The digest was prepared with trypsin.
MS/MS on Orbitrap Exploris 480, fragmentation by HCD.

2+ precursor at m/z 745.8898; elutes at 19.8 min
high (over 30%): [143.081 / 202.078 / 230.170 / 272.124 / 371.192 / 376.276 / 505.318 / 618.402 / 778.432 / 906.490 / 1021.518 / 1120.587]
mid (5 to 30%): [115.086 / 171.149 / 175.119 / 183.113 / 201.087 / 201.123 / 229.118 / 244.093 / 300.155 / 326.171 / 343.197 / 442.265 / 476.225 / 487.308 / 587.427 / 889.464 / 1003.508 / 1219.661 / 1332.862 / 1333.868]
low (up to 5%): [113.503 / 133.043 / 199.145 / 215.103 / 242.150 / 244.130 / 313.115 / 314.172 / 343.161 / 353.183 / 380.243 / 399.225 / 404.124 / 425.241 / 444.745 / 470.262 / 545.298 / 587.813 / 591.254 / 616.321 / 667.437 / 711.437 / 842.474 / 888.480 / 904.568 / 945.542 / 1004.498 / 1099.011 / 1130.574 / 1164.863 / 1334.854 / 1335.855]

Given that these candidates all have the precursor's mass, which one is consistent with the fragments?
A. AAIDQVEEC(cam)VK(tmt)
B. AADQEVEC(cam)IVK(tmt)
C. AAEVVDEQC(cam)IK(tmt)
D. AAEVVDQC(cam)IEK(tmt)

Select D (AAEVVDQC(cam)IEK(tmt)).

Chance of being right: 99%
Labelled peaks:
115.086,a2
133.043,imm(C(cam))
143.081,b2
171.149,int. VV-CO
199.145,int. VV
201.087,int. AE
201.123,int. EV-CO
215.103,int. VD
229.118,int. EV
230.170,tag ion
244.093,int. DQ
244.130,a3
272.124,b3
300.155,int. AEV
314.172,int. VVD
343.161,int. VDQ
343.197,a4
353.183,b4-H2O
371.192,b4
376.276,y1
399.225,int. AEVV
404.124,int. DQC(cam)
442.265,a5
444.745,y5-H2O(2+)
470.262,b5
487.308,y2-H2O
505.318,y2
618.402,y3
778.432,y4
888.480,y5-H2O
889.464,y5-NH3
906.490,y5
1003.508,y6-H2O
1004.498,y6-NH3
1021.518,y6
1120.587,y7
1219.661,y8